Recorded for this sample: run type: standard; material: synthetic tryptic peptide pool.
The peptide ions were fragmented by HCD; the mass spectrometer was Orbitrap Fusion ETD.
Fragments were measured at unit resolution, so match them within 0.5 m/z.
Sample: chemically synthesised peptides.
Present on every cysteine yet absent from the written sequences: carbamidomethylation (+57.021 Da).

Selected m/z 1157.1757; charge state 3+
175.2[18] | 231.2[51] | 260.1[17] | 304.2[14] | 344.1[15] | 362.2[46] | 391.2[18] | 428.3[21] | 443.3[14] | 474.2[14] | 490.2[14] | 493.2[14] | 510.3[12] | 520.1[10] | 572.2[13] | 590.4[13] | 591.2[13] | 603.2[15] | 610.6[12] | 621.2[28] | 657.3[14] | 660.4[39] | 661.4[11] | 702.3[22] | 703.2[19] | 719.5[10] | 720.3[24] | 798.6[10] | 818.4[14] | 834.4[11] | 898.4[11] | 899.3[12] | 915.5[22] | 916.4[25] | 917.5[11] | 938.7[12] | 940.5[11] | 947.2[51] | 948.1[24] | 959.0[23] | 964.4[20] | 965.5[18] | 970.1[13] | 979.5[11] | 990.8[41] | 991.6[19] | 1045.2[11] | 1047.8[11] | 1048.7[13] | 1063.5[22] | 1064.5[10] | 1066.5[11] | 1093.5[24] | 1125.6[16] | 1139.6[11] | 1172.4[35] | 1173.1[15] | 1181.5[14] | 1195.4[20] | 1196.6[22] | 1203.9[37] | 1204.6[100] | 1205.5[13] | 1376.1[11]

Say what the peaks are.
175.2,y1
304.2,y2
660.4,y5
979.5,y8
490.2,y8++
1093.5,y10
834.4,y16++
898.4,y18++
947.2,y19++
990.8,y20++
1203.9,y24++
1376.1,y27++
231.2,b2
362.2,b3
493.2,b4
621.2,b5
720.3,b6
964.4,b8
1063.5,b9
344.1,b3-H2O
603.2,b5-H2O
702.3,b6-H2O
661.4,y5 M+1
1064.5,b9 M+1

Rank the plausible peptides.
TEMMQVDEVPSQDSPGAAESSISGGM[+15.9949]GDKVEER (99%)

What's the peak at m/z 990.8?
The m/z 990.8 peak is y20++, meaning the last 20 residues (SPGAAESSISGGMGDKVEER), charge 2+.

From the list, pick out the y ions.
y1, y2, y5, y8, y10, y16, y18, y19, y20, y24 and y27.

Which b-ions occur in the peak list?
b2, b3, b4, b5, b6, b8 and b9.